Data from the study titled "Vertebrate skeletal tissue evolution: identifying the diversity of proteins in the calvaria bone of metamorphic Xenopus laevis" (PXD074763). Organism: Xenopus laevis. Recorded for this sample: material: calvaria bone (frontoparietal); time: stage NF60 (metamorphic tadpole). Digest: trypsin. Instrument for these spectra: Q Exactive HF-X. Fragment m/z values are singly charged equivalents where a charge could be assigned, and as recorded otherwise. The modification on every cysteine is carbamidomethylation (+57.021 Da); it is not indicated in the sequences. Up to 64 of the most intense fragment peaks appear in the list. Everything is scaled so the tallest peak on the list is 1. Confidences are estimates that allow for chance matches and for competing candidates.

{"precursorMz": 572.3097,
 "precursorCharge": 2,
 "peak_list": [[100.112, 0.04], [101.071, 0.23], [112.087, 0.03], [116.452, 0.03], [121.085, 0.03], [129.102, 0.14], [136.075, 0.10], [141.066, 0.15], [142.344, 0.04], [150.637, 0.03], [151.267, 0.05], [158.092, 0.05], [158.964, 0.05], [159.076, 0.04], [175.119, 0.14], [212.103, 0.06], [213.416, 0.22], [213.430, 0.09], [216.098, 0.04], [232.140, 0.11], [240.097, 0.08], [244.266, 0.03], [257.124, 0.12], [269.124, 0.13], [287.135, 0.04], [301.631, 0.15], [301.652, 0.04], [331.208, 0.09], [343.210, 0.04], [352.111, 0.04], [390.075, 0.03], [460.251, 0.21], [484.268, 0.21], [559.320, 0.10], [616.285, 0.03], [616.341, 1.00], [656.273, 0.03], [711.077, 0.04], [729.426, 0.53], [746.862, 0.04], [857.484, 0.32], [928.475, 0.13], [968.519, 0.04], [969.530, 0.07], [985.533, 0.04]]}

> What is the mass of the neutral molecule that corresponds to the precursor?
Taking the proton mass 1.00728 off the m/z and then multiplying by 2 gives 1142.605 Da.

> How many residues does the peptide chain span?
11 residues long.

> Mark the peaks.
175.119: y1 +R, 232.140: y2 +G, 331.208: y3 +V, 460.251: y4 +E, 559.320: y5 +V, 616.341: y6 +G, 729.426: y7 +L, 857.484: y8 +Q, 985.533: y9 +Q, 159.076: b2 +GT, 287.135: b3 +Q, 158.092: y1-17, 968.519: y9-17, 484.268: y9-18^2+, 141.066: b2-18, 269.124: b3-18, 257.124: internal QQ, 101.071: imm. Q, 112.087: imm. R-17

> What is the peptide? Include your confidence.
GTQQLGVEVGR
Assignment confidence: near certain, 99%
Also possible: none

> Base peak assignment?
Ion: y6. m/z: 616.341. Corresponds to the last 6 residues (GVEVGR), charge 1+.

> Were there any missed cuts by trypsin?
Missed cleavages: none.